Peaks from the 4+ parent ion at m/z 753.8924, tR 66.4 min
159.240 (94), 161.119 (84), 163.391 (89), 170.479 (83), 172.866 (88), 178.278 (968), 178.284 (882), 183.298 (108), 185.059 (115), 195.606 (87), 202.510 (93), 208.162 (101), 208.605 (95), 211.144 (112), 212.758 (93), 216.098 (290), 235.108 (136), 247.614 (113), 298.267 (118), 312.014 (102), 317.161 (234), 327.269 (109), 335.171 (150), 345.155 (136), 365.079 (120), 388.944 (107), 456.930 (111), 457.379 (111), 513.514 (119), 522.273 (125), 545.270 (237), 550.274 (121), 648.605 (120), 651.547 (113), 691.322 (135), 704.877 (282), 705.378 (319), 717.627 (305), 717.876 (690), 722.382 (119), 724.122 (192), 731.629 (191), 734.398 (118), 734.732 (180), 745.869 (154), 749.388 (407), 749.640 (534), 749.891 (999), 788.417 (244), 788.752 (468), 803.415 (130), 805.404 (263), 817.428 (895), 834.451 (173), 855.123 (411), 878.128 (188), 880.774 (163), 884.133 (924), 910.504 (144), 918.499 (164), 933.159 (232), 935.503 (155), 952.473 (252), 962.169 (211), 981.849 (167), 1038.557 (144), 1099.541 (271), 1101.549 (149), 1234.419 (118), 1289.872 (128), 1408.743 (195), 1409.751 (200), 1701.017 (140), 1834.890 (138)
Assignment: AGSFSLSYGAHVGIGSLPIVFFGSEEQKK [90%]
Theoretical neutral mass: 3011.5393 Da
Matched intensity: 47%
Organism: Bacillus subtilis
Precursor neutral mass: 3011.540 Da
Assigned peaks: {"216.098": "b3", "345.155": "b4-H2O", "545.270": "b6-H2O", "550.274": "y9^2", "704.877": "y12^2", "705.378": "y12^2 iso1", "749.388": "p-H2O^4", "749.640": "p-NH3^4", "749.891": "p-NH3^4 iso1", "788.417": "y22^3", "788.752": "y22^3 iso1", "805.404": "y7", "817.428": "y23^3", "855.123": "y24^3", "884.133": "y25^3", "918.499": "y17^2", "933.159": "y26^3", "952.473": "y8", "962.169": "y27^3", "1099.541": "y9", "1408.743": "y12", "1409.751": "y12 iso1"}

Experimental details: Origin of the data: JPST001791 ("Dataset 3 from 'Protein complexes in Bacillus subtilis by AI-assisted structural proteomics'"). Organism: Bacillus subtilis subsp. subtilis str. 168. Sample conditions: strain: 168; material: cells, soluble proteome; treatment: in-cell crosslinking with DSSO; extract: crosslinked peptides enriched by cation exchange and size exclusion chromatography. Cleavage enzyme: trypsin. Tandem mass spectra were obtained on Orbitrap Fusion Lumos.